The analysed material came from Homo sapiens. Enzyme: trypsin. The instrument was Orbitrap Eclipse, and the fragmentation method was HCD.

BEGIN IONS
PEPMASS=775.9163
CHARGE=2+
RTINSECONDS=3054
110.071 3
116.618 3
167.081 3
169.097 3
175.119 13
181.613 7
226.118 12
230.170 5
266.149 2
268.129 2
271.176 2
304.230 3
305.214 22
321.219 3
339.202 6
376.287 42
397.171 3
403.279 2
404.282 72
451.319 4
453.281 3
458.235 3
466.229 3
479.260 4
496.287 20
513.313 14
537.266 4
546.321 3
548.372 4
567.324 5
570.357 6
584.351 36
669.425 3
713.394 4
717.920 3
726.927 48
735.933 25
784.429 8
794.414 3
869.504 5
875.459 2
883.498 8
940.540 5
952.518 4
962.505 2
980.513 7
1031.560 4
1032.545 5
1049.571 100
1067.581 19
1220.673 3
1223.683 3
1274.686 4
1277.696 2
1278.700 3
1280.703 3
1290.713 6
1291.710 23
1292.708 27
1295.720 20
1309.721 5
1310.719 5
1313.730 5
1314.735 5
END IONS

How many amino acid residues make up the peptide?
The peptide has 11 residues.

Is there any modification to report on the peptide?
Yes. Modification list: a TMTpro tag on the N-terminus and phosphorylation on S3.

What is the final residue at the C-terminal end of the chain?
Arginine, i.e. R.

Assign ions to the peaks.
y1 +R 175.119
y4 +PQL 513.313
y5 +A 584.351
y6 +E 713.394
y7 +A 784.429
y8 +V 883.498
b1 +[TMTpro]-V 404.282
y2-NH3 271.176
y4-NH3 496.287
y5-NH3 567.324
y9-H3PO4 952.518
y10-H3PO4 1049.571
b3-H3PO4 570.357
b4-H3PO4 669.425
b6-H3PO4 869.504
b7-H3PO4 940.540
a1 376.287
precursor-H3PO4²⁺ 726.927
int(AP) 169.097
int(PQ) 226.118
int(PQL) 339.202
whole tag 305.214

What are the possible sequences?
[TMTpro]-VPS[Phospho]VAEAPQLR (99%)

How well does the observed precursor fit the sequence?
The mass error is -0.6 ppm, as the calculated m/z is 775.9168.

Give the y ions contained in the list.
y1, y4, y5, y6, y7 and y8.

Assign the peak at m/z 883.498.
Identity of m/z 883.498: y8 - the last 8 residues (VAEAPQLR), charge 1+.

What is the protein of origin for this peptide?
KN motif and ankyrin repeat domain-containing protein 2 (KANK2, Q63ZY3), residues 538 to 548.